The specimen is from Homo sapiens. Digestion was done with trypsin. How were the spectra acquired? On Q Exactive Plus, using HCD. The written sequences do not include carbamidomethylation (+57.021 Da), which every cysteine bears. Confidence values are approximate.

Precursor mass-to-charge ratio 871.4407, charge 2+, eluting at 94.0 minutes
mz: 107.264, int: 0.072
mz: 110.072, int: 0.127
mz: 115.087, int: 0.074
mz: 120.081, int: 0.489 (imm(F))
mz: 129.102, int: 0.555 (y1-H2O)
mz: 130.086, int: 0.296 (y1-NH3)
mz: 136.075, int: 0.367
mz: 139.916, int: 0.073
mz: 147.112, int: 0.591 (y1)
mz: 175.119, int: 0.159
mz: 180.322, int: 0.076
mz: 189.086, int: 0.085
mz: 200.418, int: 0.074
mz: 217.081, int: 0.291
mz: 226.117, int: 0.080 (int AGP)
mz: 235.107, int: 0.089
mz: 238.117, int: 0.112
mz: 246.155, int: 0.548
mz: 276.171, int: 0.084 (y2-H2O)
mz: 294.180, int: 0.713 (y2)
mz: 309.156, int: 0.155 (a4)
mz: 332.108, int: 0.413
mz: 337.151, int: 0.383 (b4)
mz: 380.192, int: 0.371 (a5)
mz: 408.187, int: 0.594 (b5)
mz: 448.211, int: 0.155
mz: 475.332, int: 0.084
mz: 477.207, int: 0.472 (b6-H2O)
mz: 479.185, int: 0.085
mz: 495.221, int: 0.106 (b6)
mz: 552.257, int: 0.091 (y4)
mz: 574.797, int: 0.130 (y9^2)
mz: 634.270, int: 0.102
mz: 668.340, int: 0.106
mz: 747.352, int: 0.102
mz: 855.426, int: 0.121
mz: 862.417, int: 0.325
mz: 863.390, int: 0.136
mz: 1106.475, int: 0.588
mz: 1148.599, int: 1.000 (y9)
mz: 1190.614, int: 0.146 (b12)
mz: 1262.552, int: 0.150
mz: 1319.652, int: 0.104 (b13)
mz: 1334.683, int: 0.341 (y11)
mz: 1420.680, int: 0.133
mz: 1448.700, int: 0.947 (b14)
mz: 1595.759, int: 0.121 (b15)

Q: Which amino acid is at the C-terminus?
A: K, lysine.

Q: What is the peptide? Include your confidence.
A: (-17.03)-QAGPASVPLRTEEEFK (99%)

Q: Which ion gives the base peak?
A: m/z 1148.599: y9, the last 9 residues (PLRTEEEFK), charge 1+.

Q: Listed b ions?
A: b4, b5, b6, b12, b13, b14 and b15.